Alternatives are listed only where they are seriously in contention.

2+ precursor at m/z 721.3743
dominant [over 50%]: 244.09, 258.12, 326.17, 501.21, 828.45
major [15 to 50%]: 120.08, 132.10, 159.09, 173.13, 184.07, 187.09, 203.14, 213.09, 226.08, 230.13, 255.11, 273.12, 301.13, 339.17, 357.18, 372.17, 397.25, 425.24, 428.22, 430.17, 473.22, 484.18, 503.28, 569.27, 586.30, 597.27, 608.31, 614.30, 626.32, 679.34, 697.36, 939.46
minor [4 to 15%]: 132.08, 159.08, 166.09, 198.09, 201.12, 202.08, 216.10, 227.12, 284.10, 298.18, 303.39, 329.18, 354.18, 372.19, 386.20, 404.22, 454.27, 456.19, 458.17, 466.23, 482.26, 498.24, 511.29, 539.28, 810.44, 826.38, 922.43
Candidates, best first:
1) AWNEIPDIVGGSAL (0.99)
Chemical formula: C65H100N16O21; Calculated mass: 1440.7249 Da; Precursor mass error: +6.3 ppm; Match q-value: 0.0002; Protein: NADH dehydrogenase [ubiquinone] 1 alpha subcomplex subunit 3 (NdufA3, Q9W380); Position in protein: 16-29; Taxon: Drosophila melanogaster; Neutral mass: 1440.734 Da; Stretches of unproven order: A1-W2, P6-D7, G10-S12
Annotated peaks: 132.10 -> y1; 159.08 -> internal SA; 159.09 -> imm(W); 184.07 -> internal GGS-H2O; 198.09 -> internal GSA-H2O; 202.08 -> internal GGS; 203.14 -> y2; 213.09 -> internal PD; 216.10 -> internal GSA; 226.08 -> internal NE-H2O; 230.13 -> a2; 244.09 -> internal NE; 258.12 -> b2; 273.12 -> internal GGSA; 301.13 -> internal WN; 326.17 -> internal IPD; 329.18 -> y4-H2O; 339.17 -> internal NEI-H2O; 357.18 -> internal NEI; 372.17 -> b3; 386.20 -> y5-H2O; 404.22 -> y5; 425.24 -> internal PDIV; 430.17 -> internal WNE; 473.22 -> a4; 482.26 -> internal PDIVG; 484.18 -> b4-NH3; 501.21 -> b4; 503.28 -> y6; 539.28 -> internal PDIVGG; 586.30 -> a5; 597.27 -> b5-NH3; 614.30 -> b5; 810.44 -> y9-H2O; 826.38 -> b7; 828.45 -> y9; 922.43 -> b8-NH3; 939.46 -> b8

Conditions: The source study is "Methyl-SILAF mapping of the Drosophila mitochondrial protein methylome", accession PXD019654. This one is from Drosophila melanogaster. The enzyme used for digestion was trypsin. Fragmentation by HCD.